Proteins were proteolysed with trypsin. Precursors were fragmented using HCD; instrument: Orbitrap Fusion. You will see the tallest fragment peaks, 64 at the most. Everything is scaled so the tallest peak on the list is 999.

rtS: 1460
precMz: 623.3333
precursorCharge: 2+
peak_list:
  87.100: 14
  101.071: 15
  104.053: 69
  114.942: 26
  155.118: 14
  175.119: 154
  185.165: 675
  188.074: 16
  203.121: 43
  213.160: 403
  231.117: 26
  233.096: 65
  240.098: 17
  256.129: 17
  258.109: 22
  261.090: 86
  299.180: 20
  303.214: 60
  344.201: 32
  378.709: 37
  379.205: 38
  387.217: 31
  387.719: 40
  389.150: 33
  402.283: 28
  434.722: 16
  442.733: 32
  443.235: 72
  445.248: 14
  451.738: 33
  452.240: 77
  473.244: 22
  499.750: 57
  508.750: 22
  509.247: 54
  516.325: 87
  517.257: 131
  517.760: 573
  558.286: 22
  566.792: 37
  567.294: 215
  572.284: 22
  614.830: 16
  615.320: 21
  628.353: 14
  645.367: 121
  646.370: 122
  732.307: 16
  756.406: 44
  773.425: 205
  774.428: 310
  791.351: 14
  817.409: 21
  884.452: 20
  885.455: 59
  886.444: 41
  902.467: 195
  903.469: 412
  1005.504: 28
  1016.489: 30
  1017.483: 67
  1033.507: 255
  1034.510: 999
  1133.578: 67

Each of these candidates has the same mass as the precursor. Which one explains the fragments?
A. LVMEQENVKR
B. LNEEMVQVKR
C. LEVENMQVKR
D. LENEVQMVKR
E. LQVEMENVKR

A, i.e. LVMEQENVKR.

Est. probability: 99%
Assigned peaks: 101.071 imm Q; 104.053 imm M; 175.119 y1+; 185.165 a2+; 203.121 internal VM-CO; 213.160 b2+; 231.117 internal VM; 233.096 internal ME-CO; 240.098 internal EQ-H2O; 258.109 internal EQ; 261.090 internal ME; 303.214 y2+; 344.201 b3+; 387.217 y6++; 389.150 internal MEQ; 402.283 y3+; 442.733 y7-H2O++; 445.248 a4+; 451.738 y7++; 473.244 b4+; 508.750 y8-NH3++; 516.325 y4+; 517.257 y8++; 566.792 y9++; 645.367 y5+; 756.406 y6-NH3+; 773.425 y6+; 884.452 y7-H2O+; 902.467 y7+; 1016.489 y8-NH3+; 1033.507 y8+